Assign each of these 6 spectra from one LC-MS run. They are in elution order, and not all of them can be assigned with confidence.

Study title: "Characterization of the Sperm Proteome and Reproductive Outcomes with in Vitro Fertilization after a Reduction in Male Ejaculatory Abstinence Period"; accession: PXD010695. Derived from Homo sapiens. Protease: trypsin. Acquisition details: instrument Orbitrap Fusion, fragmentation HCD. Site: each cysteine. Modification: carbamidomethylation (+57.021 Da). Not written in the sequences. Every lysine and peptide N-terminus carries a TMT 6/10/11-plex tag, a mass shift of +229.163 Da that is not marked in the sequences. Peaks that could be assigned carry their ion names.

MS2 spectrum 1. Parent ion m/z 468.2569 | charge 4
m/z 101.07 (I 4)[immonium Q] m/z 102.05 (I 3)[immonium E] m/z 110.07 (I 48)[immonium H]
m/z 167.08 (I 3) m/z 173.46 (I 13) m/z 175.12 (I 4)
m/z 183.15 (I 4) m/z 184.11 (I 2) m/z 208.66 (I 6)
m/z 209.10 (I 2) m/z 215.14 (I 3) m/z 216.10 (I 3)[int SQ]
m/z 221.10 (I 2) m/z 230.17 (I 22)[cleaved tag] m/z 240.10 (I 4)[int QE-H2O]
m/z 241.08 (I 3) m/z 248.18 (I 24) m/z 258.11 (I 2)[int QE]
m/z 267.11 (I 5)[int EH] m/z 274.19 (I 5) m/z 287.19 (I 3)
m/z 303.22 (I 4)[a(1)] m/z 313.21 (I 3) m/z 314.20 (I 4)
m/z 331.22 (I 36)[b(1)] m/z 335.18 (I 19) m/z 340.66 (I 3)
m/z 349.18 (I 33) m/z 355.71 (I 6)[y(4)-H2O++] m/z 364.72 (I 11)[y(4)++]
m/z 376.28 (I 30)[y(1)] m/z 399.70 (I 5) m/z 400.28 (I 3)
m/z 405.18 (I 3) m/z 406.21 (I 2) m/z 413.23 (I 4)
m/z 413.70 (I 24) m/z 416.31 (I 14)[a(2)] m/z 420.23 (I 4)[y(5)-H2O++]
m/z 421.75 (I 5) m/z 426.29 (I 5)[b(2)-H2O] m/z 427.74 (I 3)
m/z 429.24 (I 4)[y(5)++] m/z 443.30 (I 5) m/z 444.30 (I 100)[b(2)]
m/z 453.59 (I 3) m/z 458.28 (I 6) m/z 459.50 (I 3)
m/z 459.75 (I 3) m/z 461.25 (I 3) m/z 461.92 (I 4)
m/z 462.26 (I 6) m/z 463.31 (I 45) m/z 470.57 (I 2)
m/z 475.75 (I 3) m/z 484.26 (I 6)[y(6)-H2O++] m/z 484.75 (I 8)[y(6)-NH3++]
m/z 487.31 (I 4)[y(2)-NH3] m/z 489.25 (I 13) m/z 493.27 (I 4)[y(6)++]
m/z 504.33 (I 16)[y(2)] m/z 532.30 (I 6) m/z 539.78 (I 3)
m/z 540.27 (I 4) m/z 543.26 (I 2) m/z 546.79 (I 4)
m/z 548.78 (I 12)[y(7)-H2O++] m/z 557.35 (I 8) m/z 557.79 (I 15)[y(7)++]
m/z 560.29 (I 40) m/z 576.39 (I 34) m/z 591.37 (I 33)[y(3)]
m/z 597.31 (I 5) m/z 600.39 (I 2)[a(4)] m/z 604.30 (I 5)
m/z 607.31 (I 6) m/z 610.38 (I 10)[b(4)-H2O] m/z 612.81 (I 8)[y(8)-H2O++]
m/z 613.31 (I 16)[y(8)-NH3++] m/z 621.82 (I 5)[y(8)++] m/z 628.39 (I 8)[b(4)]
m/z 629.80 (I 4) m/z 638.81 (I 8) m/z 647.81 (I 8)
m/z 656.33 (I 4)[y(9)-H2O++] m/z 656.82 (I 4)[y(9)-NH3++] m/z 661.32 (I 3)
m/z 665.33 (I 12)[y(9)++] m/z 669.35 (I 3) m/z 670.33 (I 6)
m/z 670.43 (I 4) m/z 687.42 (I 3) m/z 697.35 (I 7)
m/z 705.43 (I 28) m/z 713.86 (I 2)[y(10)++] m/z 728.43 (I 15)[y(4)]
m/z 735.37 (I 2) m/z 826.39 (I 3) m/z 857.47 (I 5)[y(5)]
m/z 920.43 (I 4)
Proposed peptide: TIPSQEQEHSQK, high

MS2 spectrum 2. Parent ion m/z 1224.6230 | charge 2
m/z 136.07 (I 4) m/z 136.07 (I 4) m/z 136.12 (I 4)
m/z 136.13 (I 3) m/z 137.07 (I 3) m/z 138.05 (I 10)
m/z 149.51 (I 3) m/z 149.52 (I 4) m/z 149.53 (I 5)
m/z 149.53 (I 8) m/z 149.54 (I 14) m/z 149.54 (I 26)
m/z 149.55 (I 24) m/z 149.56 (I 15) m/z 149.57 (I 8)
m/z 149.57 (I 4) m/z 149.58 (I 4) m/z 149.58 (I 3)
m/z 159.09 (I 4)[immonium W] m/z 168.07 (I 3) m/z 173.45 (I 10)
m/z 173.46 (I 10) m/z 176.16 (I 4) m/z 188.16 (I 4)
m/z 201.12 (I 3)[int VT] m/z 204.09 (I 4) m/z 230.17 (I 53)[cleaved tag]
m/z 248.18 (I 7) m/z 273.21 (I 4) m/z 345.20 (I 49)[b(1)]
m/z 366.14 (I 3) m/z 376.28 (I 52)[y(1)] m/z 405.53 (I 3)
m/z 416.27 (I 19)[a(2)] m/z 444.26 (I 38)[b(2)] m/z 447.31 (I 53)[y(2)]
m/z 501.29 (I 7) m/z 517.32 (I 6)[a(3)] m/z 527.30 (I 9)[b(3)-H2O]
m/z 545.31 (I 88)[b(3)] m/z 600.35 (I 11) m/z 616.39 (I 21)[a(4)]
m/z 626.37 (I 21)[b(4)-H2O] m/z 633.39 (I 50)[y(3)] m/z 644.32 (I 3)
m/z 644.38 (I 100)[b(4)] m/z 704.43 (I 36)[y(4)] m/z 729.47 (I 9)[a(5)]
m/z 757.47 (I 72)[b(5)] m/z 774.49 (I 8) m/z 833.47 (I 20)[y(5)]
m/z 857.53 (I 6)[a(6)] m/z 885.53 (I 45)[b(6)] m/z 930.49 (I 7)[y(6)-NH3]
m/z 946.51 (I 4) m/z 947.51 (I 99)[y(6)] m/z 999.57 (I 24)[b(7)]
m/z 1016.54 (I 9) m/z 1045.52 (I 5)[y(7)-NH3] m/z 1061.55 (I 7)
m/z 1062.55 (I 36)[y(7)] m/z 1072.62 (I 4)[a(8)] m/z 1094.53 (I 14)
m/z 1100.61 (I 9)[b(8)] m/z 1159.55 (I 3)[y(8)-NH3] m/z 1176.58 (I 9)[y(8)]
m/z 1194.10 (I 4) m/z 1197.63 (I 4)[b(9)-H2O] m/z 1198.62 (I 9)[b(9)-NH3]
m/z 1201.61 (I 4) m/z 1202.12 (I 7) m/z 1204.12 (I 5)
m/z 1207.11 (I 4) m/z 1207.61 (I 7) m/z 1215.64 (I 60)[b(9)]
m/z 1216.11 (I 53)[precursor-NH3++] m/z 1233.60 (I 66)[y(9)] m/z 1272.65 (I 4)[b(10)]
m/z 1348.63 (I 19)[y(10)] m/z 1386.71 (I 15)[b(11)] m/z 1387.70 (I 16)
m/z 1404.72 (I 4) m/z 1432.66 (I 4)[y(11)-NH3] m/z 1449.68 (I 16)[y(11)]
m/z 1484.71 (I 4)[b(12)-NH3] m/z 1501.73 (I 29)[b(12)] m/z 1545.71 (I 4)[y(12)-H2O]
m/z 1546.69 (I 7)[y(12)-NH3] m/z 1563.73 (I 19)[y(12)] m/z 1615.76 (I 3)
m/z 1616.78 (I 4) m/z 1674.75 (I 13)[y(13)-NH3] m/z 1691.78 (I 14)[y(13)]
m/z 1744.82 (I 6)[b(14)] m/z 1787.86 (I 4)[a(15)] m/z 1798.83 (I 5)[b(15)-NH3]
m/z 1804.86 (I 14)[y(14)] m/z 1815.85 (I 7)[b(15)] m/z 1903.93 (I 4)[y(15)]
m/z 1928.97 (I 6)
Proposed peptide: DVTVLQNTDGNN[+0.9840]NEAWAK, fairly high

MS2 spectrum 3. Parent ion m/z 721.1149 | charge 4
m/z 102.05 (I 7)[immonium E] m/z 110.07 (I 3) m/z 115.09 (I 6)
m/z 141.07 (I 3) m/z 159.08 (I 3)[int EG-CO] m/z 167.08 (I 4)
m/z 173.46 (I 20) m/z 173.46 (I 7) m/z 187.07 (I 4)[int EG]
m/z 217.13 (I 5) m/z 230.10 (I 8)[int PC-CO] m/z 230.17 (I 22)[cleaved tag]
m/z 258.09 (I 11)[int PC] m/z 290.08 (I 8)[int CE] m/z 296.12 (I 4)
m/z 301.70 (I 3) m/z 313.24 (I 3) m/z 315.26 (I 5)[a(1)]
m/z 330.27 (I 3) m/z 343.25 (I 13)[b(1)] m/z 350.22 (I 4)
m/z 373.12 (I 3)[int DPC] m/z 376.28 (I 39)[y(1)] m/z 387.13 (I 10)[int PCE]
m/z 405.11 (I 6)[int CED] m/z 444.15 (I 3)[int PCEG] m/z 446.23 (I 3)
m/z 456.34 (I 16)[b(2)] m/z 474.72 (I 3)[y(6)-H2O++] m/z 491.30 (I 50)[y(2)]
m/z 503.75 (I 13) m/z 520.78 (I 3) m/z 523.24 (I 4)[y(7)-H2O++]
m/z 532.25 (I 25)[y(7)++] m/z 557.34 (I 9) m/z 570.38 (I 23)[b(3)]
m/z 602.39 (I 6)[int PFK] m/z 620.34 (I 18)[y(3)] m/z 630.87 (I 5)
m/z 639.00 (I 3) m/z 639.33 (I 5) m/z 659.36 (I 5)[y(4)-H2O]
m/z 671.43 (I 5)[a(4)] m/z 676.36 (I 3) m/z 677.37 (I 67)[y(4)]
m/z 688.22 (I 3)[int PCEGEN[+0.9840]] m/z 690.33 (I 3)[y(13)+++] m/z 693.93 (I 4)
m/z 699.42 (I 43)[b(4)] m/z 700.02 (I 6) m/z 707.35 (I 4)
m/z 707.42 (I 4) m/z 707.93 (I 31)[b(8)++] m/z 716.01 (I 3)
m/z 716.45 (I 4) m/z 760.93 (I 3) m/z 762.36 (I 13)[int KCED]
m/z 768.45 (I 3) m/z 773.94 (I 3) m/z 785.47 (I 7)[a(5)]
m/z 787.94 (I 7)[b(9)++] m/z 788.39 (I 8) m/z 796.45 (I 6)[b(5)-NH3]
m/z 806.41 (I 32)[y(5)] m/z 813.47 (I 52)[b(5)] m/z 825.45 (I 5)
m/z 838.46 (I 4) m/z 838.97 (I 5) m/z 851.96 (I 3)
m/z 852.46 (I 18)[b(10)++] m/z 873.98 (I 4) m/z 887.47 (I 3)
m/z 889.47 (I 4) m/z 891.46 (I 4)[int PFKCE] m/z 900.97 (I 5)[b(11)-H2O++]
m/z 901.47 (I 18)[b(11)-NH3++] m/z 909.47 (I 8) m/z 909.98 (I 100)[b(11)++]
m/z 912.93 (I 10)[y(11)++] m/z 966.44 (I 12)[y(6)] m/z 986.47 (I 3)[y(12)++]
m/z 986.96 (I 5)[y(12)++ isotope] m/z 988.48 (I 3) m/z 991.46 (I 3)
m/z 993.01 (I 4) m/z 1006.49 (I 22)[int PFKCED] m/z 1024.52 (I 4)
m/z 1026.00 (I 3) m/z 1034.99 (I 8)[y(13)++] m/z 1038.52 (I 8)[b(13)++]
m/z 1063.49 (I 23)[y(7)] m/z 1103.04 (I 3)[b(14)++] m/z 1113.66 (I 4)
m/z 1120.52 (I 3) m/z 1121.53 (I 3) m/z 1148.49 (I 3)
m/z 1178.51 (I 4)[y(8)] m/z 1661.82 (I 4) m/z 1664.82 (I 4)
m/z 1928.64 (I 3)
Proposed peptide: LLNENPFKCEDPCEGEN[+0.9840]K, high

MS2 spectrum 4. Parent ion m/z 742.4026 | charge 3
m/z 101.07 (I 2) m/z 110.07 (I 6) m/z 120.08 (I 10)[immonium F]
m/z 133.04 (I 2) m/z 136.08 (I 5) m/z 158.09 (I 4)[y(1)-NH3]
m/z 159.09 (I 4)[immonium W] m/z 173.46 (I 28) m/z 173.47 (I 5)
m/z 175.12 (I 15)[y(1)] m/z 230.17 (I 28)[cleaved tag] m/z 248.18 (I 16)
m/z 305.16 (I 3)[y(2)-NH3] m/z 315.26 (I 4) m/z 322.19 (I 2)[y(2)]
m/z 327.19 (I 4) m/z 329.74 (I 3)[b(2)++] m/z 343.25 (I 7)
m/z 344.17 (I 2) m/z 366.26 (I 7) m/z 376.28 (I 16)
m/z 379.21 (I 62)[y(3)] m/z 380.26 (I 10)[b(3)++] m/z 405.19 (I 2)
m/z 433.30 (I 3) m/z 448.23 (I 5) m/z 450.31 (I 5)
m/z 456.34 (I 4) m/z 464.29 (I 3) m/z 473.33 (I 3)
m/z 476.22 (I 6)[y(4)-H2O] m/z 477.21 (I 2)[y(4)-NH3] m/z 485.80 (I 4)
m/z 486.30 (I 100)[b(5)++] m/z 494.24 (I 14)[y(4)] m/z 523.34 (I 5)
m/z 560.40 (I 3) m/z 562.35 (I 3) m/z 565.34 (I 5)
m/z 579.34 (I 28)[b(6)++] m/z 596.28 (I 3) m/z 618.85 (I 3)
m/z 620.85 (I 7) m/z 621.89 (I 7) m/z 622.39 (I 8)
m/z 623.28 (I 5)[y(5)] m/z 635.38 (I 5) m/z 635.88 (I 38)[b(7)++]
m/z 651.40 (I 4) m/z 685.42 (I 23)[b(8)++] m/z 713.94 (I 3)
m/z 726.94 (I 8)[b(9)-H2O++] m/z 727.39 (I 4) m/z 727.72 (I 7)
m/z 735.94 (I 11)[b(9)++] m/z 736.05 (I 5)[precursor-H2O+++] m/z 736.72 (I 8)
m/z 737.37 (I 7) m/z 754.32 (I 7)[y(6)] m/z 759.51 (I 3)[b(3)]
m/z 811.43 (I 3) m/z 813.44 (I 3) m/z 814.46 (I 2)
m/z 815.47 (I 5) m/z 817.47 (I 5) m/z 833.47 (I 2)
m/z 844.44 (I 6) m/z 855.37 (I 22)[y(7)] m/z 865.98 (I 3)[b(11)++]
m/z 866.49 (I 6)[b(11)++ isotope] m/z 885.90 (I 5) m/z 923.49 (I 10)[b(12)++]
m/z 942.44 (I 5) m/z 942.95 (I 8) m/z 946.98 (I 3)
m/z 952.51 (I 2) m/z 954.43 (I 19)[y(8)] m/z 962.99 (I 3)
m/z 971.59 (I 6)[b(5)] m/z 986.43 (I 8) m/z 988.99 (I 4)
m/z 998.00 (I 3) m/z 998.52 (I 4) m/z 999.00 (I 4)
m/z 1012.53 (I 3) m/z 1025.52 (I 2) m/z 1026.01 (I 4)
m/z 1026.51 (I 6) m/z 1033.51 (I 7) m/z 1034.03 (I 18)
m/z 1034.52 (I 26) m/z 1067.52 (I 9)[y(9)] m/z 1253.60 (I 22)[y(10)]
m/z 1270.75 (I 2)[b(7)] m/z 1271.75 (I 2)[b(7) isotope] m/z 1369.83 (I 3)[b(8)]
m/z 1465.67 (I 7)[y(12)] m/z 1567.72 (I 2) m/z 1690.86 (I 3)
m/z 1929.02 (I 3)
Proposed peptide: AKTPDWLVTMEN[+0.9840]GFR with an M+1 precursor, fairly high

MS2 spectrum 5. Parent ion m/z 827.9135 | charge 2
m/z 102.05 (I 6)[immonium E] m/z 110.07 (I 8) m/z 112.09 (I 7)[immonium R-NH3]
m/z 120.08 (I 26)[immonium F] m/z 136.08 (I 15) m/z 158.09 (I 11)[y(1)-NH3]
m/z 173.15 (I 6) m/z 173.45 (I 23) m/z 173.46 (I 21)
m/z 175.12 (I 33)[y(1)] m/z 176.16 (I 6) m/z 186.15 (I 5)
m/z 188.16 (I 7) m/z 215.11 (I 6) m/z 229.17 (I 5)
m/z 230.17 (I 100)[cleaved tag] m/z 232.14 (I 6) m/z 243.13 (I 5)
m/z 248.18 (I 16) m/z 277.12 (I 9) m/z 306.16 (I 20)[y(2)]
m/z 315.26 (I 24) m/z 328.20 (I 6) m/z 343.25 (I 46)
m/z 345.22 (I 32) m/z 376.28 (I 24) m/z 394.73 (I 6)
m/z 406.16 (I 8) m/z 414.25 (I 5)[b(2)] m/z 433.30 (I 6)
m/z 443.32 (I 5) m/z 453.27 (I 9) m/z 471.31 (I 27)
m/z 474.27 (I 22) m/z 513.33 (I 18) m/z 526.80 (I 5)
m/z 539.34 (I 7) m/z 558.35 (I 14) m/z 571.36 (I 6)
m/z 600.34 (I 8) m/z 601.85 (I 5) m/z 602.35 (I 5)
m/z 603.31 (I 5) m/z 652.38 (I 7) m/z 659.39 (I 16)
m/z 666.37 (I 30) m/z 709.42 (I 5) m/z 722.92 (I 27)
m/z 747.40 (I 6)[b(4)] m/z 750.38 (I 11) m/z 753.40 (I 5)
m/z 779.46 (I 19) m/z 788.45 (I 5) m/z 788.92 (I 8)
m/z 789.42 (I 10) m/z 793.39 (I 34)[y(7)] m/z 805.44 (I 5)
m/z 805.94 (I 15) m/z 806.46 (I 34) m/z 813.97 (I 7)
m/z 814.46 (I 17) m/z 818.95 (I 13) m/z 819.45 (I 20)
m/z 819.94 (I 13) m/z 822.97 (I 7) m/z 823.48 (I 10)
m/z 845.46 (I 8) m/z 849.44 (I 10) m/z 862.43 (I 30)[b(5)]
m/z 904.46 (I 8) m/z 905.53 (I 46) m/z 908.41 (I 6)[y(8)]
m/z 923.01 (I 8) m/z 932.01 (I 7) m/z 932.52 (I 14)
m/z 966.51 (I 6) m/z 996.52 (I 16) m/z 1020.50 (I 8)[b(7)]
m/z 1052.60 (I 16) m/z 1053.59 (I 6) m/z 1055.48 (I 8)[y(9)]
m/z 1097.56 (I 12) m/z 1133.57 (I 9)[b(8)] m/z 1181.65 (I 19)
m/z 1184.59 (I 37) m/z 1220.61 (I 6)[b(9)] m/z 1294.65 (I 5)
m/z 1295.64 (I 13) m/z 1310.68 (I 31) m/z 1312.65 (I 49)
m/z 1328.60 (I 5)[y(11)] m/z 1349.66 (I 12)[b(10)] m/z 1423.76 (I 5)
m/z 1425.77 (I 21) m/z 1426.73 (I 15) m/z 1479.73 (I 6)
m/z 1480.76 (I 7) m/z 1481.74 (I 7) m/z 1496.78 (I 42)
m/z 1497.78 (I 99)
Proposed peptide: PSWFDTGLSEMR, fairly high

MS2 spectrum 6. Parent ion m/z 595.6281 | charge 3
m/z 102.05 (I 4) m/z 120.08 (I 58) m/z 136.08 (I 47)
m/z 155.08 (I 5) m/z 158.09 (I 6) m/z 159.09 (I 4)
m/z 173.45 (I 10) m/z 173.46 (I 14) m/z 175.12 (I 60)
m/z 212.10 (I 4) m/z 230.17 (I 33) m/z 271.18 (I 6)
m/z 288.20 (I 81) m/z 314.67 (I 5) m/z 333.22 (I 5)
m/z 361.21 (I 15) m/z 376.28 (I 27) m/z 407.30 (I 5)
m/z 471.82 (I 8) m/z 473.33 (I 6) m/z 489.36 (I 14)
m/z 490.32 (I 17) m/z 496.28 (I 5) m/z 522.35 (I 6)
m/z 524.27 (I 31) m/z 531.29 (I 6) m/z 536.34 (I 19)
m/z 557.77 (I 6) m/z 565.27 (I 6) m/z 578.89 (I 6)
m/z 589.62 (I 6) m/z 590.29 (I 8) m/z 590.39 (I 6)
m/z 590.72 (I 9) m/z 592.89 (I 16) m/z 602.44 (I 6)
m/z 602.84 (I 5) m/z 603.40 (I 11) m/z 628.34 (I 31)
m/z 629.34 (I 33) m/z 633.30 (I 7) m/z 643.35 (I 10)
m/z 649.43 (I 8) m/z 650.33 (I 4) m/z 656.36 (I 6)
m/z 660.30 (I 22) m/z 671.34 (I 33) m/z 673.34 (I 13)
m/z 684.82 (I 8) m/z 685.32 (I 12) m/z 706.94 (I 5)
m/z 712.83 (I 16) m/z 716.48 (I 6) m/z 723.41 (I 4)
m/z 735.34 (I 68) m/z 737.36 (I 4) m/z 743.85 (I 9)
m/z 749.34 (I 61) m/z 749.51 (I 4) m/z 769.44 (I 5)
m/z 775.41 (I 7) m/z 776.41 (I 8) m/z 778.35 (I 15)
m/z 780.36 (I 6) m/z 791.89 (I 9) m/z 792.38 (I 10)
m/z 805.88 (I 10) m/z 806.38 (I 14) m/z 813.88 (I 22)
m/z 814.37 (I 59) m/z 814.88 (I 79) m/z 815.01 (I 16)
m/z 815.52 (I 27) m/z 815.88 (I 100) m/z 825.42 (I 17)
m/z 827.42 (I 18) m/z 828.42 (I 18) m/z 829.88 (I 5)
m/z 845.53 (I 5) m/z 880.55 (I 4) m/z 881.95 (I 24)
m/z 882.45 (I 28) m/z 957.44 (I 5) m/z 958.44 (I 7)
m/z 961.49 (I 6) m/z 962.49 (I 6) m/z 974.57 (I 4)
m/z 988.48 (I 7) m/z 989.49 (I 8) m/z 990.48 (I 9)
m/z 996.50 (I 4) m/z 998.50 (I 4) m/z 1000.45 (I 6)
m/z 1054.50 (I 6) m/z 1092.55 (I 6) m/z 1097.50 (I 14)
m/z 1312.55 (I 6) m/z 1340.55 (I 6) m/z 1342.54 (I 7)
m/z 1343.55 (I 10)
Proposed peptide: unassigned